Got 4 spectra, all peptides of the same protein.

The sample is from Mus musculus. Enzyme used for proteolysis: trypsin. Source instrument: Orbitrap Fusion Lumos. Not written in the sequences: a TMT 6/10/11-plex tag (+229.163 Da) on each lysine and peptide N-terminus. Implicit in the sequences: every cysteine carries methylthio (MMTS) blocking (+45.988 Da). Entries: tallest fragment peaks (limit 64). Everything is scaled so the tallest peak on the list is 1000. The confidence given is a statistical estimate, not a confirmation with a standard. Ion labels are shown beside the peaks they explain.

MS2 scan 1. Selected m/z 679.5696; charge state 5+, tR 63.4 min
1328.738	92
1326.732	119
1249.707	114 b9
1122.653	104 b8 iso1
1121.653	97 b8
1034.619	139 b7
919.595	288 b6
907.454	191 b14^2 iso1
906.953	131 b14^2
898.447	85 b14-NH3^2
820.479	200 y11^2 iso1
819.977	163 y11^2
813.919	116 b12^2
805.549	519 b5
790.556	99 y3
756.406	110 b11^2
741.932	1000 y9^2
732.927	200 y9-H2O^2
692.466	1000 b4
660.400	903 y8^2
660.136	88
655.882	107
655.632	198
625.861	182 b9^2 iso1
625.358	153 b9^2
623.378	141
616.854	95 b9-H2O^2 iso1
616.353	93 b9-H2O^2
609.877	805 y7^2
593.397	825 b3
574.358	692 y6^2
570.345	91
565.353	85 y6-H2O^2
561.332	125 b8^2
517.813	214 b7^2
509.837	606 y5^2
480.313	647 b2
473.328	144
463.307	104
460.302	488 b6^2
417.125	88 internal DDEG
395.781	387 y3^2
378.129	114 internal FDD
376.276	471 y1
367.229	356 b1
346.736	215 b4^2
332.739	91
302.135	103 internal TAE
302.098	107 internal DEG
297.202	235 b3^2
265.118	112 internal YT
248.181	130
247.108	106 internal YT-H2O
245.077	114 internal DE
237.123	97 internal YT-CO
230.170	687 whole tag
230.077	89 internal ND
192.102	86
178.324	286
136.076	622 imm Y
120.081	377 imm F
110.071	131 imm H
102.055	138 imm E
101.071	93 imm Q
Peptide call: HILVINDSQFDDEGVYTAEVEGKK (0.99)

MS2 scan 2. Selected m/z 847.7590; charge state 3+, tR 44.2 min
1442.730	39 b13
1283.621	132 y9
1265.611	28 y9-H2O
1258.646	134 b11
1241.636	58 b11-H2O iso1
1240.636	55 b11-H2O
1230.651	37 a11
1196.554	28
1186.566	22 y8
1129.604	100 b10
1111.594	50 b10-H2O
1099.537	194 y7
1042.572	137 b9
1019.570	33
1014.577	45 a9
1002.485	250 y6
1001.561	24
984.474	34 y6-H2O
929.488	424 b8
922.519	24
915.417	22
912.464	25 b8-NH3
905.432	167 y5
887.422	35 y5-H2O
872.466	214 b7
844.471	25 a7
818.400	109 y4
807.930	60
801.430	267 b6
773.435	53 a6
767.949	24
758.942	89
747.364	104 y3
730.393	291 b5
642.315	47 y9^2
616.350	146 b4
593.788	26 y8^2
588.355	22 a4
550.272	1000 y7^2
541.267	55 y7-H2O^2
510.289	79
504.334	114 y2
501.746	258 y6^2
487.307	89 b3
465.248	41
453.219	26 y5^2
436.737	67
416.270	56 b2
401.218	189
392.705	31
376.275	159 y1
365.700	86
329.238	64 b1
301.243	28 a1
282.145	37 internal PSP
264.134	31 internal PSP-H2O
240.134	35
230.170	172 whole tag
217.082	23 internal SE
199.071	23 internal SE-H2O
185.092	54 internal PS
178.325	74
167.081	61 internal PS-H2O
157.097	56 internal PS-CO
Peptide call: VSAENAAGLSEPSPPSAY[+79.9663]QK (0.99)

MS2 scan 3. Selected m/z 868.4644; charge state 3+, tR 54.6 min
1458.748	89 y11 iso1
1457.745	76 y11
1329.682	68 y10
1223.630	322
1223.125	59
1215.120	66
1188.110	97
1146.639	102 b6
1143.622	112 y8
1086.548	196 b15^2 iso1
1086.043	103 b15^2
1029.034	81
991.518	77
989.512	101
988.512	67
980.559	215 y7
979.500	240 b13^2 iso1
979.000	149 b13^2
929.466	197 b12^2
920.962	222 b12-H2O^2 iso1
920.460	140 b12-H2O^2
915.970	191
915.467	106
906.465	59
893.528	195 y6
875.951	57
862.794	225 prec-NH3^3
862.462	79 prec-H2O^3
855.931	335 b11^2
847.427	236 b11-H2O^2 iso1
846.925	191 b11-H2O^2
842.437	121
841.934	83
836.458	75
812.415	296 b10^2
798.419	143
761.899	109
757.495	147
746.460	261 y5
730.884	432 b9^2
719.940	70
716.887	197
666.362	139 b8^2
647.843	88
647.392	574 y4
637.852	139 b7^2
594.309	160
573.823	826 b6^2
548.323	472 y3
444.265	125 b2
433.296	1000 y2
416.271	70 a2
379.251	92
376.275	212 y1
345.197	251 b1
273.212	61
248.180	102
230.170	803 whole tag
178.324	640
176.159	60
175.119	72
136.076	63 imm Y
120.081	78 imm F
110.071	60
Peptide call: DVTKEDQGEYSFVVDGK (0.99)

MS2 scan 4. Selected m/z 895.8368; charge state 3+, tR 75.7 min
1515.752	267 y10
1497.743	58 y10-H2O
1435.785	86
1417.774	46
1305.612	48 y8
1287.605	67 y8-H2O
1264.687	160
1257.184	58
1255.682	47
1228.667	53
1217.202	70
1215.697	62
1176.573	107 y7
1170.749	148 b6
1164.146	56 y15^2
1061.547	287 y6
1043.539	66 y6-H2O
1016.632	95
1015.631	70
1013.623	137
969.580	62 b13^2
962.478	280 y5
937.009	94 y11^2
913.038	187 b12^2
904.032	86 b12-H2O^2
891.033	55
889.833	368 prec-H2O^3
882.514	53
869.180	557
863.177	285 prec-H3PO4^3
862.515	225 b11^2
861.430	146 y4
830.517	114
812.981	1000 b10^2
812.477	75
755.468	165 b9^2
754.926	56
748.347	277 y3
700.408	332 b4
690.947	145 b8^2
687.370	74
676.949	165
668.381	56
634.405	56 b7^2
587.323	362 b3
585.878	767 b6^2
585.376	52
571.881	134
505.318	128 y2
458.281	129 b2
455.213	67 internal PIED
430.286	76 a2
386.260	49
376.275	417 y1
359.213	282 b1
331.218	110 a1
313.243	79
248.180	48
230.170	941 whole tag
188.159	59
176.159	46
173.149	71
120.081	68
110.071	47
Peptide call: EVELLKPIEDVTIY[+79.9663]EK (0.99)

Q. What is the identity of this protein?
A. Titin (Ttn, A2ASS6).